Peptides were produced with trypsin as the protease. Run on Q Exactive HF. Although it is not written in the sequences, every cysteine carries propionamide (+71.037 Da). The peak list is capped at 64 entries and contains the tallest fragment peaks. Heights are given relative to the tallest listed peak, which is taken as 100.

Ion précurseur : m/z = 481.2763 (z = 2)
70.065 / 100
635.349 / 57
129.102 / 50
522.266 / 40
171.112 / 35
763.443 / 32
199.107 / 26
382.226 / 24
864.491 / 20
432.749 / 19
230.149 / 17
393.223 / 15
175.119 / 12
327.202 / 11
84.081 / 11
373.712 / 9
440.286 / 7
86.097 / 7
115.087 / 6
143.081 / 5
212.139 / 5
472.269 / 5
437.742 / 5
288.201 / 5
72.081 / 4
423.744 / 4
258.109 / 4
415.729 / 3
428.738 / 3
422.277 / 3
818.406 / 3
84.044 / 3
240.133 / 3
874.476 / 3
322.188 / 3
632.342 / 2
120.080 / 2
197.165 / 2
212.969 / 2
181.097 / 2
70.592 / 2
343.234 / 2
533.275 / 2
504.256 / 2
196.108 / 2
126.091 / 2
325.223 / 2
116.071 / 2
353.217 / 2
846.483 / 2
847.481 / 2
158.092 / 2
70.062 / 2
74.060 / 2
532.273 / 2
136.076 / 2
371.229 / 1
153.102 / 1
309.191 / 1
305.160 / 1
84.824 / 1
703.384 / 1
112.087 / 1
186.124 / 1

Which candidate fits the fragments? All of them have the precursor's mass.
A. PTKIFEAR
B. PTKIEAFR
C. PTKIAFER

B, that is, PTKIEAFR.

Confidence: 0.99
Ions assigned: y1+ +R = 175.119 | y2+ +F = 322.188 | y3+ +A = 393.223 | y4+ +E = 522.266 | y5+ +I = 635.349 | y6+ +K = 763.443 | y6++ = 382.226 | y7+ +T = 864.491 | y7++ = 432.749 | b2+ +PT = 199.107 | b3+ +K = 327.202 | b4+ +I = 440.286 | y1-NH3+ = 158.092 | y2-NH3+ = 305.160 | y4-H2O+ = 504.256 | y6-NH3++ = 373.712 | y7-H2O+ = 846.483 | y7-H2O++ = 423.744 | b2-H2O+ = 181.097 | b3-H2O+ = 309.191 | b4-H2O+ = 422.277 | a2+ = 171.112 | prec-H2O++ = 472.269 | TK-H2O internal = 212.139 | TK internal = 230.149 | TKI-H2O internal = 325.223 | TKI internal = 343.234 | KIE-H2O internal = 353.217 | KIE internal = 371.229 | immonium P = 70.065 | immonium T = 74.060 | immonium E-H2O = 84.044 | immonium K-NH3 = 84.081 | immonium L/I = 86.097 | immonium R-NH3 = 112.087 | immonium F = 120.080 | y7-H2O+ iso1 = 847.481